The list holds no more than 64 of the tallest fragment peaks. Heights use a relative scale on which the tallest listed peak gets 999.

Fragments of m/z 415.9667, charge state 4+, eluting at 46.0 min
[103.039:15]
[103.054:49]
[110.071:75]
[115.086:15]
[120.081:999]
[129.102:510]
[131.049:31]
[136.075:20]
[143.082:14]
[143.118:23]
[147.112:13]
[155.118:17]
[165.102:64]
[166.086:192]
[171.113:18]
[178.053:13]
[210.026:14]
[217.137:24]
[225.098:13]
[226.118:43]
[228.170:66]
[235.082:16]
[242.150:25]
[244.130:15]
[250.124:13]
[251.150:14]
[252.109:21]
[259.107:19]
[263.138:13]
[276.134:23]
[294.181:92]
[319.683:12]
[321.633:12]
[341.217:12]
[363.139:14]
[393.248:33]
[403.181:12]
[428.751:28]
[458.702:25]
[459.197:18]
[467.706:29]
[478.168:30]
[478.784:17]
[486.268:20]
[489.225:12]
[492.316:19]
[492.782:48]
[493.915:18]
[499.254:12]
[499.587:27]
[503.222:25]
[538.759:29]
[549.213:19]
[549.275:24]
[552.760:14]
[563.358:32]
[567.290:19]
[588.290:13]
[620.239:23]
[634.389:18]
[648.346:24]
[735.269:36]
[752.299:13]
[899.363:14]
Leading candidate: FQNHDAADKAAVVKF
Conf.: confident
Monoisotopic mass: 1659.8369 Da
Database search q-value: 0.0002
Protein's organism: Homo sapiens
Precursor neutral mass: 1659.838 Da
Identified fragments:
imm H: 110.071
internal-AA-CO: 115.086
imm F: 120.081
internal-AA: 143.082
internal-AV-CO: 143.118
y_1: 166.086
internal-AV: 171.113
internal-VK: 228.170
internal-AAV: 242.150
internal-DK: 244.130
internal-NH: 252.109
b_2-NH3: 259.107
b_2: 276.134
y_2: 294.181
b_5++: 321.633
internal-AAVV: 341.217
y_3: 393.248
y_4: 492.316
b_14+++: 499.254
y_5: 563.358
y_6: 634.389
b_8: 899.363

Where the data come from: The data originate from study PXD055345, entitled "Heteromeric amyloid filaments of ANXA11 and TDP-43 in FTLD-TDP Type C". The sample analysed here came from Homo sapiens. Conditions of this sample: material: prefrontal cortex, sarkosyl-insoluble filament extract; clinical group: FTLD-TDP type C; extract: sarkosyl-insoluble, chymotrypsin digest; fraction: 3. For digestion, chymotrypsin was used. The mass spectrometer used was Q Exactive Plus, with HCD as the fragmentation method.